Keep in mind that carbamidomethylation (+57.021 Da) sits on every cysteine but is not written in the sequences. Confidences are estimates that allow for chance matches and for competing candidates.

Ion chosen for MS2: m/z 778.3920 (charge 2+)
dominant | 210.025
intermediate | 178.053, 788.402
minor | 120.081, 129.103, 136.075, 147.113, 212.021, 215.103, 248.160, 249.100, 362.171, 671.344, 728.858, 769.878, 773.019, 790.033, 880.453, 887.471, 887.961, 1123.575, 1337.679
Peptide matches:
- VDFADKNAGYNLTK: 0.99
Formula: C69H106N18O23
Monoisotopic mass: 1554.7678 Da
Precursor mass error: +1.0 ppm
Explained intensity: 30%
Source protein: Uncharacterized protein (PP_2294, Q88KJ6)
Protein positions: 104-117
Protein's organism: Pseudomonas putida
Precursor neutral mass: 1554.769 Da
Residues the ladder does not order: D5-K6, N7-L12
Fragment matches: 120.081 -> immonium F | 129.103 -> y1-H2O | 136.075 -> immonium Y | 147.113 -> y1 | 215.103 -> b2 | 248.160 -> y2 | 362.171 -> b3 | 671.344 -> y12^2 | 728.858 -> y13^2 | 769.878 -> precursor-NH3^2 | 880.453 -> y8 | 1123.575 -> y10

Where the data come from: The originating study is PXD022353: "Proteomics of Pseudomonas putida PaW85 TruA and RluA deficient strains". Taxon: Pseudomonas putida KT2440. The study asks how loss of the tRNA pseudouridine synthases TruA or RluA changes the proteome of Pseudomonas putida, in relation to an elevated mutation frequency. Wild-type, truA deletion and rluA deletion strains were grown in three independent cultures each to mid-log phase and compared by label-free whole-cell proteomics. Sample details: strain: PaW85 (KT2440 isogenic); material: whole cells; genotype: rluA deletion; medium: M9 glucose + casamino acids; time: mid-log phase. Proteolysis: trypsin. The peptides were measured on LTQ Orbitrap XL.